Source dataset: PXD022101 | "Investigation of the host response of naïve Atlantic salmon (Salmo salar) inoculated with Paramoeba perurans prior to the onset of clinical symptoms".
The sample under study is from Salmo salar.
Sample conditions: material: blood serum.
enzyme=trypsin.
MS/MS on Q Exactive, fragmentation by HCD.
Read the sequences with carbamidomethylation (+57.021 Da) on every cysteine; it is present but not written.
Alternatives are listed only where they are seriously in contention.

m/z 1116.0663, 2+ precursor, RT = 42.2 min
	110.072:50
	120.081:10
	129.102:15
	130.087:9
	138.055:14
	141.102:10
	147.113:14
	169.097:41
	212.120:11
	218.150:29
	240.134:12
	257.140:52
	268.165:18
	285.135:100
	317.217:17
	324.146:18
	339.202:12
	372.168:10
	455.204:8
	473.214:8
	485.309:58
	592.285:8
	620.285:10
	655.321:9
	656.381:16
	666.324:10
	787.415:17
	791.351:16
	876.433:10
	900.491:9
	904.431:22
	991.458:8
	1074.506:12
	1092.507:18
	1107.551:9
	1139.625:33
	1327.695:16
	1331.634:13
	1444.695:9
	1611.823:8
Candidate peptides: {"HFSTFGNLSTPAAIMGNPAVAK": "99%"}
Modified residues: none
Precursor mass error: -1.1 ppm
Intensity explained: 93%
Precursor neutral mass: 2230.118 Da
Residues the ladder does not order: H1-F2, G6-N7, P11-A13, G16-N17, P18-A19
Fragment ions: 147.113 -> y1, 218.150 -> y2, 317.217 -> y3, 485.309 -> y5, 656.381 -> y7, 787.415 -> y8, 900.491 -> y9, 1139.625 -> y12, 1327.695 -> y14, 1611.823 -> y17, 285.135 -> b2, 372.168 -> b3, 473.214 -> b4, 620.285 -> b5, 791.351 -> b7, 904.431 -> b8, 991.458 -> b9, 1092.507 -> b10, 1331.634 -> b13, 666.324 -> b13^2, 1444.695 -> b14, 129.102 -> y1-H2O, 130.087 -> y1-NH3, 455.204 -> b4-H2O, 1074.506 -> b10-H2O, 257.140 -> a2, 592.285 -> a5, 876.433 -> a8, 1107.551 -> parent-NH3^2, 141.102 -> internal PA-CO, 169.097 -> internal PA, 240.134 -> internal PAA, 268.165 -> internal PAV, 339.202 -> internal PAVA, 110.072 -> Imm-H, 120.081 -> Imm-F